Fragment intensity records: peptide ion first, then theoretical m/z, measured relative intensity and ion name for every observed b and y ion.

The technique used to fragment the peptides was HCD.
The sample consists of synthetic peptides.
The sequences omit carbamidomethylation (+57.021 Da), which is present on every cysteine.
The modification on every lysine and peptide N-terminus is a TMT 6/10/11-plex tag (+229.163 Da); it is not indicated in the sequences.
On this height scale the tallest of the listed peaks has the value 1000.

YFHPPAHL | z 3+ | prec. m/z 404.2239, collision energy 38
132.102 | 70 y1; 267.655 | 70 y5++; 269.161 | 410 y2; 339.184 | 200 b3++; 340.198 | 90 y3; 387.710 | 80 b4++; 393.234 | 1000 b1; 436.237 | 10 b5++; 437.251 | 240 y4; 471.755 | 30 b6++;
534.303 | 190 y5; 540.302 | 690 b2; 677.361 | 320 b3

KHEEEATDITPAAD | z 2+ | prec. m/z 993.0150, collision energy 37
205.082 | 20 y2; 276.119 | 20 y3; 373.172 | 140 y4; 474.219 | 30 y5; 587.428 | 70 b1; 642.353 | 60 b7++; 699.867 | 1000 b8++; 724.487 | 30 b2; 756.409 | 90 b9++; 806.933 | 50 b10++;
853.530 | 30 b3; 855.459 | 10 b11++; 982.572 | 20 b4; 1111.615 | 30 b5; 1182.652 | 20 b6; 1398.727 | 110 b8; 1511.811 | 10 b9

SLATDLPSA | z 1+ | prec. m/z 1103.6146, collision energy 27
274.140 | 50 y3; 317.202 | 30 b1; 430.286 | 80 b2; 501.323 | 130 b3; 602.371 | 90 b4; 717.398 | 870 b5; 830.482 | 1000 b6; 927.535 | 40 b7; 1014.567 | 50 b8

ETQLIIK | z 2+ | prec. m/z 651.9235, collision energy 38
359.213 | 730 b1; 376.276 | 1000 y1; 460.260 | 270 b2; 489.360 | 670 y2; 588.319 | 530 b3; 602.444 | 410 y3; 701.403 | 600 b4; 715.528 | 210 y4; 814.487 | 480 b5; 843.586 | 90 y5;
927.571 | 200 b6; 944.634 | 190 y6